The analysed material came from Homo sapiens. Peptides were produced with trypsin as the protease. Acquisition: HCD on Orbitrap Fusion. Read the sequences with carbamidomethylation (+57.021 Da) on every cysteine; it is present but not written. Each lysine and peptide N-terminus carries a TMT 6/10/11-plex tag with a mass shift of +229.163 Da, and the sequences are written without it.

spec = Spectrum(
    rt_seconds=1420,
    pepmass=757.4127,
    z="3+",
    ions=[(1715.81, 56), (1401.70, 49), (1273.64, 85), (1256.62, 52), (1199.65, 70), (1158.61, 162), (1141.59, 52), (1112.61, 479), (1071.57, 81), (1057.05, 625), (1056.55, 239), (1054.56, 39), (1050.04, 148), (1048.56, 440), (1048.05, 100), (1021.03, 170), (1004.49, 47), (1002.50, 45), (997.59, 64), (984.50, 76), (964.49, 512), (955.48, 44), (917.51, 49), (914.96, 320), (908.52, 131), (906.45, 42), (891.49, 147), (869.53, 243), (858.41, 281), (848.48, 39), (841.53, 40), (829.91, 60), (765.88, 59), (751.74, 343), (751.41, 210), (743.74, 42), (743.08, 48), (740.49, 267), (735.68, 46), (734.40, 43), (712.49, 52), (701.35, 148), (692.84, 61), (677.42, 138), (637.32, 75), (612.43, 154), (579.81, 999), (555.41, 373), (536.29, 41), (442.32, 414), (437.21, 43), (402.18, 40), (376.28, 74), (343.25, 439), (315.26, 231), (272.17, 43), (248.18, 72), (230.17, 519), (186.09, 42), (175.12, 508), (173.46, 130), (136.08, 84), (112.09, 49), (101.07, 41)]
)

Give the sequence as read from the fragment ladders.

With a charge of 3+, the precursor at m/z 757.4127 amounts to 2269.216 Da as a neutral molecule.

From the C-terminus, the y series, with water plus one proton (19.018) as its origin:
y1 175.12: +156.10 = R
y3 437.21: +262.09 = a gap consistent with D + F, or M + M
y? 908.52: +471.31 = a gap consistent with K(+229.16) + N
y? 1071.57: +163.05 = Y
y? 1158.61: +87.04 = S
y? 1273.64: +115.03 = D
y? 1401.70: +128.06 = Q
y? 1715.81: +314.11 = a gap, left open
Step from the final y ion to the whole peptide (MH+): 554.41 = a gap, left open

The b series is read from the N-terminus and starts from a proton (1.007):
b1 343.25: +342.24 = L/I with the terminal +229.16
b2 442.32: +99.07 = V
b3 555.41: +113.09 = L/I
b4 612.43: +57.02 = G
b5 740.49: +128.06 = Q
b6 869.53: +129.04 = E
b7 997.59: +128.06 = Q
b8 1112.61: +115.02 = D
b9 1199.65: +87.04 = S

Sequence with mass gaps: LVLGQEQDSY[471.31 Da][262.09 Da]R. Leu and Ile weigh the same, so both are written L.

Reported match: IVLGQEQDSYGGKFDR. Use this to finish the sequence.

471.31 = GGK[TMT6plex] (calculated 471.301)
262.09 = FD (calculated 262.095)
The peptide's calculated mass is 2269.211 Da.

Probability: 0.99
Peaks accounted for: 579.81 = y8^2+, 230.17 = cleaved tag, 964.49 = y15^2+, 175.12 = y1, 1112.61 = b8, 1048.56 = b15^2+, 343.25 = b1, 442.32 = b2, 555.41 = b3, 751.74 = precursor-NH3^3+, 914.96 = y14^2+, 858.41 = y13^2+, 740.49 = b5, 869.53 = b6, 315.26 = a1, 751.41 = precursor-H2O^3+, 1158.61 = y8, 612.43 = b4, 701.35 = y10^2+, 891.49 = y6-NH3, 908.52 = y6, 1273.64 = y9, 136.08 = imm. Y, 1071.57 = y7, 637.32 = y9^2+, 1199.65 = b9, 997.59 = b7, 692.84 = y10-NH3^2+, 829.91 = y12^2+, 765.88 = y11^2+, 1715.81 = y13, 712.49 = a5, 1141.59 = y8-NH3, 1256.62 = y9-NH3, 917.51 = b13^2+, 1401.70 = y10, 112.09 = imm. R-NH3, 955.48 = y15-H2O^2+, 437.21 = y3, 186.09 = int GQ, 536.29 = y7^2+, 101.07 = imm. Q, 841.53 = a6, 1054.56 = y7-NH3